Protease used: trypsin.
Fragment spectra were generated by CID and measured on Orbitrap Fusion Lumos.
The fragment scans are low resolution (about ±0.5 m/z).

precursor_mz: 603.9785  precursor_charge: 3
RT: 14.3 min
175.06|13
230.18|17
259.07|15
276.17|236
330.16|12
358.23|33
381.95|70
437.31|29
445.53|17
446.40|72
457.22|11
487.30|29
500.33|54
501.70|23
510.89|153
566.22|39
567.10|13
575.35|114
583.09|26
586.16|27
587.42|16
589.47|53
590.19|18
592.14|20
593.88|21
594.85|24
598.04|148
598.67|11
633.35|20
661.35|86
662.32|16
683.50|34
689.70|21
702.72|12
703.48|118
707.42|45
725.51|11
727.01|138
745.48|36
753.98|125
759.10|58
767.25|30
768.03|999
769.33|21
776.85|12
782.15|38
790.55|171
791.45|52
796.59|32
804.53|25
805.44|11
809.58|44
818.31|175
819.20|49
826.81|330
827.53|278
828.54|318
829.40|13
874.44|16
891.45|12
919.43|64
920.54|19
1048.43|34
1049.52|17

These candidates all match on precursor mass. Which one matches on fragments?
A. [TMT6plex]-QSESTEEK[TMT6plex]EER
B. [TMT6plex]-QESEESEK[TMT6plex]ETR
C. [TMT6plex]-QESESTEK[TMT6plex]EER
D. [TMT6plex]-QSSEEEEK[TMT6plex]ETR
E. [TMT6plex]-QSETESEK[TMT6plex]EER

D: [TMT6plex]-QSSEEEEK[TMT6plex]ETR. Compare the matched b and y ions: 14 for A, 14 for B, 13 for C, 18 for D and 12 for E.

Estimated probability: 0.99
Peak assignments: 276.17 [y2+], 358.23 [b1+], 381.95 [y4++], 437.31 [y5-H2O++], 446.40 [y5++], 510.89 [y6++], 575.35 [y7++], 598.04 [prec-H2O+++], 661.35 [b4+], 662.32 [b4+ isotope], 683.50 [y9++], 703.48 [b8++], 727.01 [y10++], 745.48 [y4-NH3+], 768.03 [b9++], 790.55 [b5+], 791.45 [b5+ isotope], 818.31 [b10++], 919.43 [b6+], 920.54 [b6+ isotope], 1048.43 [b7+], 1049.52 [b7+ isotope]